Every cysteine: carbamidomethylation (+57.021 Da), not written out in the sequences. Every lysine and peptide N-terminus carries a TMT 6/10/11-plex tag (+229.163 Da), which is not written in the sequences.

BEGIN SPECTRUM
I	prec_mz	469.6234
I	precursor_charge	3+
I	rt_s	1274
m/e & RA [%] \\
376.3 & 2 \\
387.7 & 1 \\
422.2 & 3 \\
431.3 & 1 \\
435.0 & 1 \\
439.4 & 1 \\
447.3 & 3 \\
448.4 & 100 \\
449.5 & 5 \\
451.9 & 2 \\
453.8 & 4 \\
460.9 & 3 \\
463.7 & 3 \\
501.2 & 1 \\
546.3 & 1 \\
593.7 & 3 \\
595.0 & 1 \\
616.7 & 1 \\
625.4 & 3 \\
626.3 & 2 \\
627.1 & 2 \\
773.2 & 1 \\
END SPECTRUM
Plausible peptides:
1. RVAAM[+15.9949]SVAK | 90%
Chemical formula: C55[13C]8H113N15[15N]2O16S
Monoisotopic mass: 1405.8481 Da
Error: +0.2 ppm
Cleavages seen: 1 of 8
Measured neutral mass: 1405.848 Da
Residues whose order the peaks leave open: R1-V7, A8-K9
Annotated peaks:
m/z 463.7: precursor-H2O³⁺
m/z 447.3: y2
m/z 422.2: b6-H2O²⁺

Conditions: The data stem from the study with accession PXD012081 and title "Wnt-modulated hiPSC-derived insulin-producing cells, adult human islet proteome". The sample was sourced from Homo sapiens. The proteins had been digested by trypsin. Tandem mass spectra were obtained on Orbitrap Fusion by means of CID fragmentation. Fragment m/z values are accurate only to about 0.5.